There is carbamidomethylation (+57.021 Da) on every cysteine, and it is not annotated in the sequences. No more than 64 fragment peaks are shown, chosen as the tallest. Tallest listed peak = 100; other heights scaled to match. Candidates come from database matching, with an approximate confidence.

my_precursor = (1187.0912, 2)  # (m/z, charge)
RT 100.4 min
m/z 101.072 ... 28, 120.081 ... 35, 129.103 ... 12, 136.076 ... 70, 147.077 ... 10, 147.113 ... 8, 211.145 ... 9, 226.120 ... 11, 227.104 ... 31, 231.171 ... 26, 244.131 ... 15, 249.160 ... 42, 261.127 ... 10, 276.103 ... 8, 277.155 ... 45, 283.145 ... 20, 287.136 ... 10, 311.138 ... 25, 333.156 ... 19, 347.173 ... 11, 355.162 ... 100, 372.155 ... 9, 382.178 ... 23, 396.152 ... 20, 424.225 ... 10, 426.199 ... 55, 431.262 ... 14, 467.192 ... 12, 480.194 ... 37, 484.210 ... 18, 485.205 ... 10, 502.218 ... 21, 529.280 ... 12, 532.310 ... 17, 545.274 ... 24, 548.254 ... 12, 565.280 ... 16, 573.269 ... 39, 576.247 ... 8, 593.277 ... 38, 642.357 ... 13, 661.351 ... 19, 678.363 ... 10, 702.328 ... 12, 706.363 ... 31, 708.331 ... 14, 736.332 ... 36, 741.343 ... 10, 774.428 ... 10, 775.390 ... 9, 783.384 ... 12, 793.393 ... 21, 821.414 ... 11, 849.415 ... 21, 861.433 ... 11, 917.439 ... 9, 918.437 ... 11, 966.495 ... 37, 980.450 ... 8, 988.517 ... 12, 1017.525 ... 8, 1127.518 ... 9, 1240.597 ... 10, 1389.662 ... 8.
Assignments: 231.17 y2 +LV | 966.50 y8 | 333.16 b3 +GFQ | 480.19 b4 +M[+15.9949] | 593.28 b5 +I | 706.36 b6 +L | 793.39 b7 +S | 529.28 b5-CH4SO | 576.25 b5-NH3 | 775.39 b7-H2O | 1389.66 b13-H2O | 565.28 a5 | 678.36 a6 | 347.17 int. QAF | 355.16 int. PEQ | 382.18 int. AFY | 424.23 int. FYL | 426.20 int. PEQA | 573.27 int. PEQAF | 736.33 int. PEQAFY | 101.07 imm Q | 120.08 imm F | 136.08 imm Y
Interpretation: GFQM[+15.9949]ILSGELDSLPEQAFYLV, good, 90%
Elemental formula: C109H165N23O34S; Precursor error: +2.9 ppm; Matched intensity: 53%; Cleavages seen: 7 of 20; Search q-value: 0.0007; From protein: ATP synthase subunit beta, chloroplastic (atpB, P06284); Precursor neutral mass: 2372.168 Da

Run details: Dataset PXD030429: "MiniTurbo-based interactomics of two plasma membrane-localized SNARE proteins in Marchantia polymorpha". The sample was taken from Marchantia polymorpha. Proteins were subjected to digestion with trypsin. Tandem mass spectra were obtained on Q Exactive by means of HCD fragmentation.